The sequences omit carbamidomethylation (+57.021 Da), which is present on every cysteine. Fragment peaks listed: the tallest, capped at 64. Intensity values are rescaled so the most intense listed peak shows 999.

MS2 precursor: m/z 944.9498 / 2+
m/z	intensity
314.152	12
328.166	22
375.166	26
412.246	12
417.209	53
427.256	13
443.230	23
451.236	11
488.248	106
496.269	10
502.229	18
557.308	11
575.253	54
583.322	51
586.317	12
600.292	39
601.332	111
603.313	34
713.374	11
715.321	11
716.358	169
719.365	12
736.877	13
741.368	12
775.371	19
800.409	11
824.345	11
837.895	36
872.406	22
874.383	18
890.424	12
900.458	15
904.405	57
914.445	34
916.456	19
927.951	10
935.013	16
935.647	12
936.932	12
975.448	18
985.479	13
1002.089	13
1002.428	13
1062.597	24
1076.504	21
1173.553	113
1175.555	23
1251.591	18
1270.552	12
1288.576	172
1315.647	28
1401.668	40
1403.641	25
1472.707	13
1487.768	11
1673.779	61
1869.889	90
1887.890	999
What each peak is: 575.25: y5, 775.37: y7, 904.41: y8, 975.45: y9, 1076.50: y10, 1173.55: y11, 1288.58: y12, 1401.67: y13, 1472.71: y14, 837.90: y16^2, 417.21: b4, 488.25: b5, 601.33: b6, 716.36: b7, 914.45: b9, 985.48: b10, 1270.55: y12-H2O, 328.17: b3-H2O, 583.32: b6-H2O, 375.17: int(TMAA)
Sequence: ITMAAIDPTAESLGDMPR
Posterior probability: 0.99
Molecular formula: C79H133N21O28S2
Intensity explained: 40%
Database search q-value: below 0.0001
From protein: peptidylprolyl isomerase (PDIGIT_LOCUS8617, A0A9W4UJS7)
Taxon: Periconia digitata
Order not fixed by the main ion series: I1-T2, M3-A4, S12-L13, G14-R18

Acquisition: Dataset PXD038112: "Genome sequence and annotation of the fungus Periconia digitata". The sample originates from Periconia digitata. Recorded for this sample: strain: Y3 (CNCM I-4278); material: mycelium. Cleaved with trypsin. Mass spectrometer used: timsTOF Pro.